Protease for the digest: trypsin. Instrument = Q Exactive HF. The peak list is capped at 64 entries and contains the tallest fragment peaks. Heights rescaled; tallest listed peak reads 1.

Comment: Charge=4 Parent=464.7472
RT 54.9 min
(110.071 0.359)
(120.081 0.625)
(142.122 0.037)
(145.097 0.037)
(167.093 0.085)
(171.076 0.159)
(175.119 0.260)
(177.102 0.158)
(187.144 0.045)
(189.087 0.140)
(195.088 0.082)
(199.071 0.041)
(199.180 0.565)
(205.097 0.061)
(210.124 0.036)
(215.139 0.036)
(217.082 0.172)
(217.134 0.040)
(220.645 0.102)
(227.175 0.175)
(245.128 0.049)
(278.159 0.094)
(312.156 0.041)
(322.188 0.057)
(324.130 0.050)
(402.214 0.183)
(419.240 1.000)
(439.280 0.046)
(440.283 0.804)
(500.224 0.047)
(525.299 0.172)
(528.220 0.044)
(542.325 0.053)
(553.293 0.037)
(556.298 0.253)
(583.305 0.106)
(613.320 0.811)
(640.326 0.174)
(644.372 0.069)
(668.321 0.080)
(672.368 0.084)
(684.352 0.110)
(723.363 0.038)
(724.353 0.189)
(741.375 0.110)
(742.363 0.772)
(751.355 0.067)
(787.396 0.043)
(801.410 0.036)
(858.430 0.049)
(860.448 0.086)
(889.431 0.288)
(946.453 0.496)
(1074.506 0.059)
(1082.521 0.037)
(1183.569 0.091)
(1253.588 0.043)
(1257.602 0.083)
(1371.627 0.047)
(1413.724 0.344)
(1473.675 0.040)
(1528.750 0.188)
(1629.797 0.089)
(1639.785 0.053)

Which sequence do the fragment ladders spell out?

The precursor's neutral mass is 1854.960 Da, given m/z 464.7472 and charge 4+.

y ladder as read from the C-terminus, with water plus a proton (19.018) as the base:
y1 175.119: +156.101 = R
y2 322.188: +147.069 = F
y3 419.240: +97.052 = P
y4 556.298: +137.058 = H
y5 613.320: +57.022 = G
y6 742.363: +129.043 = E
y7 889.431: +147.068 = F
y8 946.453: +57.022 = G
The gap from the last y ion to the whole peptide (MH+) is 909.51, which corresponds to an unread stretch

Together the steps give <909.51>GFEGHPFR, with each open stretch written as its mass.

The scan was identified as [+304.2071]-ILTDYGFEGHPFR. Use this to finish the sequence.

[+304.2071]-ILTDY accounts for the 909.51 gap (calc. 909.513).
Whole peptide: calculated 1854.959 Da, measured 1854.960.

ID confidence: 99%
Ions assigned: {"immonium H": 110.07, "immonium F": 120.08, "internal GH-CO": 167.09, "y1": 175.12, "internal GF-CO": 177.10, "internal LT-CO": 187.14, "internal TD-CO": 189.09, "internal GH": 195.09, "internal TD-H2O": 199.07, "internal GF": 205.10, "y3 2+": 210.12, "internal LT": 215.14, "internal TD": 217.08, "internal PF-CO": 217.13, "internal PF": 245.13, "y2": 322.19, "internal EGH": 324.13, "y3-NH3": 402.21, "y3": 419.24, "y4": 556.30, "y5": 613.32, "y6-H2O": 724.35, "y6": 742.36, "y7": 889.43, "y8": 946.45}